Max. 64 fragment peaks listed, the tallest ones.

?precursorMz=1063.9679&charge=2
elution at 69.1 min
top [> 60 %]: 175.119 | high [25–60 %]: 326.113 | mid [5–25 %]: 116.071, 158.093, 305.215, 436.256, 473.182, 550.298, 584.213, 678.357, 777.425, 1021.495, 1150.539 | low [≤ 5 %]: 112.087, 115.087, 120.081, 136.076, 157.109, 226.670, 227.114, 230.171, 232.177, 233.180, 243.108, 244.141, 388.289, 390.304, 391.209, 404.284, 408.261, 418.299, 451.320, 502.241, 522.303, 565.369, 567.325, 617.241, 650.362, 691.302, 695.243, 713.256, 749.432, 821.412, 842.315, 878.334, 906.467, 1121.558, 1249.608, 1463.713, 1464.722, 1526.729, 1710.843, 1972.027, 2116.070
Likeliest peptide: (tmtpro)-MNQVEDEVFEEFC(triox)R - fairly high, 90%
Mods: a TMTpro tag on the N-terminus and trioxidation on C13 | Molecular formula: C83[13C]7H136N20[15N]2O33S2 | Bonds covered: 11 of 13 | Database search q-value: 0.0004 | From protein: Structural maintenance of chromosomes protein 1A (SMC1A, Q14683) | Location: 769-782 | Precursor neutral mass: 2125.921 Da
Peak labels:
175.119 y1+
326.113 y2+
473.182 y3+
584.213 y4-H2O+
678.357 b3+
1021.495 b6+
436.256 b1+
1150.539 b7+
777.425 b4+
158.093 y1-NH3+
305.215 tag ion
550.298 b2+
120.081 immonium F
906.467 b5+
650.362 a3+
749.432 a4+
713.256 y5-H2O+
112.087 immonium R-NH3
878.334 y6+
408.261 a1+
1249.608 b8+
522.303 a2+
243.108 NQ internal
157.109 y1-H2O+

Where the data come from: The sample under study is from Homo sapiens. The sample: strain: LNCaP; material: nuclear lysate. Digested with trypsin. MS/MS on Orbitrap Exploris 480, fragmentation by HCD.